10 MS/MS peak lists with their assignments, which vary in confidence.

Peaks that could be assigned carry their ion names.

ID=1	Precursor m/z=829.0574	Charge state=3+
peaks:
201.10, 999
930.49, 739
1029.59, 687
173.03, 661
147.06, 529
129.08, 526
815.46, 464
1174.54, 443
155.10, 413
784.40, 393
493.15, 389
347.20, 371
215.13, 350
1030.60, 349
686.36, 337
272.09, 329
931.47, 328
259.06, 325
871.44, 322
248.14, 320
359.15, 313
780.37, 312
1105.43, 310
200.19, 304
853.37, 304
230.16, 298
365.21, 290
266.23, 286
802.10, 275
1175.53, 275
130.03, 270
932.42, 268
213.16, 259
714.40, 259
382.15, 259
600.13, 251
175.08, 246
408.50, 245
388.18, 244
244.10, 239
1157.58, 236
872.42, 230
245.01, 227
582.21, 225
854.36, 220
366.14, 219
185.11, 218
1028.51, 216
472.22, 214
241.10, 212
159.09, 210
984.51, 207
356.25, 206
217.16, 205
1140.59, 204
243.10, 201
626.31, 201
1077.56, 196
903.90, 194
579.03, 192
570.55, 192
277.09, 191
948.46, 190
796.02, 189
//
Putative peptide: unassigned

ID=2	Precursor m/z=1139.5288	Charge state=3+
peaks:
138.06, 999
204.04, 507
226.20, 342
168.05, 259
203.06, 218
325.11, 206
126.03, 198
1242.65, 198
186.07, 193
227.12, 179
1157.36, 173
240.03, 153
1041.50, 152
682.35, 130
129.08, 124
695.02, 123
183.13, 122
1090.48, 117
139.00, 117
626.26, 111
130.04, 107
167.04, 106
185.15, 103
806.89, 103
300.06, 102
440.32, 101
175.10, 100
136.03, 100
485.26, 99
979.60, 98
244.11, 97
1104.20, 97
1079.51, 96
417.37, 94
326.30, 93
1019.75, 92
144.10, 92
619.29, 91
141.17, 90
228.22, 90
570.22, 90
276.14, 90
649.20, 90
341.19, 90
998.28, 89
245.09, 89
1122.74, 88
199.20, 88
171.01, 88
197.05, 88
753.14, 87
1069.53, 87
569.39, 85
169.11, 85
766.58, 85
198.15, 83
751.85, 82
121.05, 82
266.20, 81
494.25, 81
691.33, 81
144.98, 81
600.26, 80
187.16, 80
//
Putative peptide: no reliable match

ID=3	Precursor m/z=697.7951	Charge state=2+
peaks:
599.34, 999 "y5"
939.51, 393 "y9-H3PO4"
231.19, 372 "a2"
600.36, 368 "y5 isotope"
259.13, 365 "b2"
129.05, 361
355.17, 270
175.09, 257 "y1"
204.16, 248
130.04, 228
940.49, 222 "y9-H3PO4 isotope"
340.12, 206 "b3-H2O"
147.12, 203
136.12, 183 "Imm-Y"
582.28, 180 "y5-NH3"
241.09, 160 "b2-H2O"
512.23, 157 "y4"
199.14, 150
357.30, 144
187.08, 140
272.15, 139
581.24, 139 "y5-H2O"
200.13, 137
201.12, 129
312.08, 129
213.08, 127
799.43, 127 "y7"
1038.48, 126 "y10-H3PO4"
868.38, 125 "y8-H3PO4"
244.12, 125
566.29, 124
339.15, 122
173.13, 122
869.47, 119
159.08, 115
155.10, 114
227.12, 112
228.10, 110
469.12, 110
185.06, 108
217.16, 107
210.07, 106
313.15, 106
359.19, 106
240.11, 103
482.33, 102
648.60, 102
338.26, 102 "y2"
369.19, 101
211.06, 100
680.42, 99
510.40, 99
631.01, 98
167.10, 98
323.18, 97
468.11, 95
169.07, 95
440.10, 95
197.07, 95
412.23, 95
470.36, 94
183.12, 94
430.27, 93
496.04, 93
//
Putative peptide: EEVAS[Phospho]TVSSSYR
Assignment confidence: fairly high, 95%
Close rivals: none found
Modifications: phosphorylation on S5; Bond coverage: 6 of 11; Source protein: Microtubule-associated protein 6 (Map6, Q7TSJ2); Taxon: Mus musculus

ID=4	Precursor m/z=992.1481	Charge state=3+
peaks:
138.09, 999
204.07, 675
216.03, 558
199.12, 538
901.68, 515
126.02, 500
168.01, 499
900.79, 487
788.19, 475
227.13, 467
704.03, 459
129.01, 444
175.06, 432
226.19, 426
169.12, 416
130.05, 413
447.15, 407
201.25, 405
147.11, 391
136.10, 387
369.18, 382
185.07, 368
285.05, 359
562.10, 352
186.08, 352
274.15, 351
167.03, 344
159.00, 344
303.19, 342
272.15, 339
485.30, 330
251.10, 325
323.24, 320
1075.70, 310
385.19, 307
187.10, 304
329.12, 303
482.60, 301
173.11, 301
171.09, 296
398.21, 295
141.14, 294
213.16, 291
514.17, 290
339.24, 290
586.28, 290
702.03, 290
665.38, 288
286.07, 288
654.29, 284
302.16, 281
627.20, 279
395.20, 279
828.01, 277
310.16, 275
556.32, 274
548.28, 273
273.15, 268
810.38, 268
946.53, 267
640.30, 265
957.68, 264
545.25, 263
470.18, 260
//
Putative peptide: none found

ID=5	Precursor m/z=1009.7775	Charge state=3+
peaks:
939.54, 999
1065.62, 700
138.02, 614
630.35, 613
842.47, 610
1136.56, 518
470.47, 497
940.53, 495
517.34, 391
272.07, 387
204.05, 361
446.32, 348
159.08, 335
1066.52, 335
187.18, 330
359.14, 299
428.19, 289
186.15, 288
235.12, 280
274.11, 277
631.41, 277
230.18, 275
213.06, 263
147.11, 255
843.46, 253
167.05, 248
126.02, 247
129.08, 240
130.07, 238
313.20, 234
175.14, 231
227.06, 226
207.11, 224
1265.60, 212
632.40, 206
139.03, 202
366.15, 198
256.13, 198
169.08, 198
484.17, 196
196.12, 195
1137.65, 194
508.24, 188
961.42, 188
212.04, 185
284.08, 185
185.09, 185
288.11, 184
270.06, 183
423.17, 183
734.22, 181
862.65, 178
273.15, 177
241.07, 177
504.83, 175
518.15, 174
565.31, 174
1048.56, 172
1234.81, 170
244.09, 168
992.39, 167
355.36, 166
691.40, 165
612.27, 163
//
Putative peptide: none found

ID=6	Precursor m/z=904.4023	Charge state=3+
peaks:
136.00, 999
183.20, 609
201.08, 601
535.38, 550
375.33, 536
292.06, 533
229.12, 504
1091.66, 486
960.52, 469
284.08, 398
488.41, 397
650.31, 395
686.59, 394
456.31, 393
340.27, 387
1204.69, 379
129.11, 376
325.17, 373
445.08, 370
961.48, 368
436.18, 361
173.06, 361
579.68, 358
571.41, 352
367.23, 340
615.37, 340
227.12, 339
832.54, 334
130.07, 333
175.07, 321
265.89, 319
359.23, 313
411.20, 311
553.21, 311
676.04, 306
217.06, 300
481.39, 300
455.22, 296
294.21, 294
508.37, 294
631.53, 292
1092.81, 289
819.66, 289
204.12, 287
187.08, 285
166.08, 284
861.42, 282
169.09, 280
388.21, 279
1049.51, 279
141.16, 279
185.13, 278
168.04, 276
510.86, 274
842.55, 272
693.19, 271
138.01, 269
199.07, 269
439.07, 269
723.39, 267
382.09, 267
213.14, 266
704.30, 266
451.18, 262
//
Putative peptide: not identified

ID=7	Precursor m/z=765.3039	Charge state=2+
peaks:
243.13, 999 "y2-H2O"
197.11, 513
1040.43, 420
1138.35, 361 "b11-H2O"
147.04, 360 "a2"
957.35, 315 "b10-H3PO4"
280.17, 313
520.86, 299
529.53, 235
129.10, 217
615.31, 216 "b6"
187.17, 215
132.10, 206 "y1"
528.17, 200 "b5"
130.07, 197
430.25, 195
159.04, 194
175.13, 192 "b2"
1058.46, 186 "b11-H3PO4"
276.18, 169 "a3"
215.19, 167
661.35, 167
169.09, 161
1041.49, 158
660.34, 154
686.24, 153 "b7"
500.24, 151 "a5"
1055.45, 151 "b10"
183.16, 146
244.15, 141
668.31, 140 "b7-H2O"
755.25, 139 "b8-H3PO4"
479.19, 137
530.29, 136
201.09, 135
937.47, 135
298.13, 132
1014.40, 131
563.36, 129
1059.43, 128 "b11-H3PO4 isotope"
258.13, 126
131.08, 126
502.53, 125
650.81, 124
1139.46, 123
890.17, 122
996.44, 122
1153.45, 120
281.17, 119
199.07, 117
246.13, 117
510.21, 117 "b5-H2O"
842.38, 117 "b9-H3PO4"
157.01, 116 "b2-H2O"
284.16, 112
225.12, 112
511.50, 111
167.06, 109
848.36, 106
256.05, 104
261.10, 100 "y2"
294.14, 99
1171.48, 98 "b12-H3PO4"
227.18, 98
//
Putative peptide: SSESHSAS[Phospho]SDTIEL
Assignment confidence: medium, 75%
Close rivals: SSESHSASS[Phospho]DTIEL - very low, 20%
The doubt is over which residue is modified.
Source protein: Proline-rich transmembrane protein 3 (Prrt3, Q6PE13); Taxon: Mus musculus

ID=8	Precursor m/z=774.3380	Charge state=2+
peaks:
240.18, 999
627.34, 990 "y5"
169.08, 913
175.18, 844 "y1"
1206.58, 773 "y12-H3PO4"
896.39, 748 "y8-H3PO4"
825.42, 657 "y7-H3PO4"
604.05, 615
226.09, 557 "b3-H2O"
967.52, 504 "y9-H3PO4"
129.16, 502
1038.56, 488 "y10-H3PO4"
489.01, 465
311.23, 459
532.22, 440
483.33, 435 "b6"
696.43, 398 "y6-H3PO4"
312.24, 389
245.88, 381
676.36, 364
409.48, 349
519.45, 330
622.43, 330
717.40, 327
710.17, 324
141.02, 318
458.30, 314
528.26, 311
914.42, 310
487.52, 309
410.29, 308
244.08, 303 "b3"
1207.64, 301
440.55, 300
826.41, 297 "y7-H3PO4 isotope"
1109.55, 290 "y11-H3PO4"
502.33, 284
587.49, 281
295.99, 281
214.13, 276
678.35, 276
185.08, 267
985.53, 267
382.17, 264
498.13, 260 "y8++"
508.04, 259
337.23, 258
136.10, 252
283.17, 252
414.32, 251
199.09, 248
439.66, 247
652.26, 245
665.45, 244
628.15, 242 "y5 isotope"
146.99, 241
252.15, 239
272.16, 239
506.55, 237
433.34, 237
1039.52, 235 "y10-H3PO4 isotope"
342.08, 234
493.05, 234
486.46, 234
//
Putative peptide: GSVPAAAAES[Phospho]PSMHR
Assignment confidence: high, 98%
Close rivals: none found
Modifications: phosphorylation on S10; Bond coverage: 5 of 14; Source protein: Protein piccolo (Pclo, Q9QYX7); Taxon: Mus musculus

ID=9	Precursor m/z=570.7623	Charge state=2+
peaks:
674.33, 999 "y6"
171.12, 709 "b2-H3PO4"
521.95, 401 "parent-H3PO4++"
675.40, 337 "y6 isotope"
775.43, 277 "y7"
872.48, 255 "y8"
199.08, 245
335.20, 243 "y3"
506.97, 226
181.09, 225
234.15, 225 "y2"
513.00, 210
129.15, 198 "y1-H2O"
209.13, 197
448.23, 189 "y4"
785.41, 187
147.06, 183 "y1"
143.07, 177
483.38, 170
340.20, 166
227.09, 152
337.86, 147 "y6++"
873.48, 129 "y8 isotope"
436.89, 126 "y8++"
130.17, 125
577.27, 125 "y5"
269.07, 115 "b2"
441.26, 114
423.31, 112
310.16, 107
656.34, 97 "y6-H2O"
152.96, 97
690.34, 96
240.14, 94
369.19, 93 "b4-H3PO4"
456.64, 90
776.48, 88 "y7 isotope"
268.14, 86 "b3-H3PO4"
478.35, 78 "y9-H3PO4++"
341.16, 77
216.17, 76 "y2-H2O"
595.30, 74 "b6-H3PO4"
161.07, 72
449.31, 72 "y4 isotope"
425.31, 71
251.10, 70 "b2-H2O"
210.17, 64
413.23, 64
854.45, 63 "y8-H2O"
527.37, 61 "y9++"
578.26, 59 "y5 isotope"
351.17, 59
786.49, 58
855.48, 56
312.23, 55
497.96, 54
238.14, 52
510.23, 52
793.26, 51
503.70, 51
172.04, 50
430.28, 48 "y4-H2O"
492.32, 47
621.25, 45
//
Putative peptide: ST[Phospho]PTPELTSK
Assignment confidence: fairly high, 90%
Close rivals: S[Phospho]TPTPELTSK - very low, 10%
The doubt is over which residue is modified.
Modifications: phosphorylation on T2; Bond coverage: 9 of 9; Source protein: SH3-containing GRB2-like protein 3-interacting protein 1 (Sgip1, Q8VD37); Taxon: Mus musculus

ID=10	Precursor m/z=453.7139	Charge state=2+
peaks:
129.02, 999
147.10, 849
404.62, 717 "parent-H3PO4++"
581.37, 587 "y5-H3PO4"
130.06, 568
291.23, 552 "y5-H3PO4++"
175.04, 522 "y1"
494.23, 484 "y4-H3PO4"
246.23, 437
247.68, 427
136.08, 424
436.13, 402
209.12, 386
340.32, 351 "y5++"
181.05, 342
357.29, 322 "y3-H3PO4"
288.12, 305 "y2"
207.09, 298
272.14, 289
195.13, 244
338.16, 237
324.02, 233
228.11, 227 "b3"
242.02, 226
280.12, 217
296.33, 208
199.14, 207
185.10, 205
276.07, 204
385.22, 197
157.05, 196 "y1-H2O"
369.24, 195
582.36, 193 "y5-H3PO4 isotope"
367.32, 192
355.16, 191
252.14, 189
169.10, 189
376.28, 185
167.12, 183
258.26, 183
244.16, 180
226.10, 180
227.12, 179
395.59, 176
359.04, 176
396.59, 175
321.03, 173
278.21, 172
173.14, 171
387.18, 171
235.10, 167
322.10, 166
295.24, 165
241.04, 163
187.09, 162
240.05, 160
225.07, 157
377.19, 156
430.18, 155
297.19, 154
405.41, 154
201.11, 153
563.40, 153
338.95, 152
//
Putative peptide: GGLSHS[Phospho]LR
Assignment confidence: low, 55%
Close rivals: GGLS[Phospho]HSLR - low, 40%
The doubt is over which residue is modified.
Source protein: TBC1 domain family member 15 (Tbc1d15, Q9CXF4); Taxon: Mus musculus

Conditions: Taxon: Mus musculus. Which instrument? Orbitrap Fusion Lumos. Low-resolution MS/MS; allow 0.5 m/z on fragment masses.